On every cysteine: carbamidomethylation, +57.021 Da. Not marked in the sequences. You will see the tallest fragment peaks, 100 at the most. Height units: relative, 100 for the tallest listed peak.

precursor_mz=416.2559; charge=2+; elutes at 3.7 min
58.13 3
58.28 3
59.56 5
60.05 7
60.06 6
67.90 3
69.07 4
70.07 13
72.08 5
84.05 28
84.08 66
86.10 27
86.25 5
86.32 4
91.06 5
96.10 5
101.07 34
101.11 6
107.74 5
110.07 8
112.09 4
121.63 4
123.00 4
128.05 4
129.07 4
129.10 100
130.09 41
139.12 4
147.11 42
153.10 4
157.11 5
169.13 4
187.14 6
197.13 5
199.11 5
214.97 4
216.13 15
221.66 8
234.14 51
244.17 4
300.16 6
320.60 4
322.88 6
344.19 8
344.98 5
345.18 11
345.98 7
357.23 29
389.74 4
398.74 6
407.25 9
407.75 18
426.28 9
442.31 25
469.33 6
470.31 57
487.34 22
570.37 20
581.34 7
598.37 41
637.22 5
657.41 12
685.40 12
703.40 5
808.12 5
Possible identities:
* RVTIQSK	0.85
* something unlisted	0.15
Mods: none
Theoretical neutral mass: 830.4974 Da
Precursor mass error: -0.2 ppm
Explained intensity: 75%
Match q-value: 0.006
Source protein: Histone H3 (ASPBRDRAFT_53699, A0A1L9UPN5)
Protein's organism: Aspergillus brasiliensis
Observed mass: 830.497 Da
Stretches of unproven order: R1-T3
Assigned peaks: imm(S) (60.05), imm(V) (72.08), imm(Q-NH3) (84.05), imm(K-NH3) (84.08), imm(L/I) (86.10), imm(Q) (101.07), imm(K) (101.11), imm(R-NH3) (112.09), y1-H2O (129.10), y1-NH3 (130.09), y1 (147.11), y2-H2O (216.13), y2 (234.14), y3-H2O (344.19), y3-NH3 (345.18), b3 (357.23), precursor-H2O++ (407.25), precursor-NH3++ (407.75), a4 (442.31), b4 (470.31), a5 (570.37), b5-NH3 (581.34), b5 (598.37), a6 (657.41), b6 (685.40)

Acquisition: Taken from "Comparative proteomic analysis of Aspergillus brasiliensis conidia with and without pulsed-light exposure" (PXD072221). Taxon: Aspergillus brasiliensis CBS 101740. Experimental condition: strain: CBS 101740; material: conidia; treatment: pulsed light; dose: 1.24 J/cm2. Proteolysis was carried out with trypsin. The experiment used Q Exactive HF as its mass spectrometer.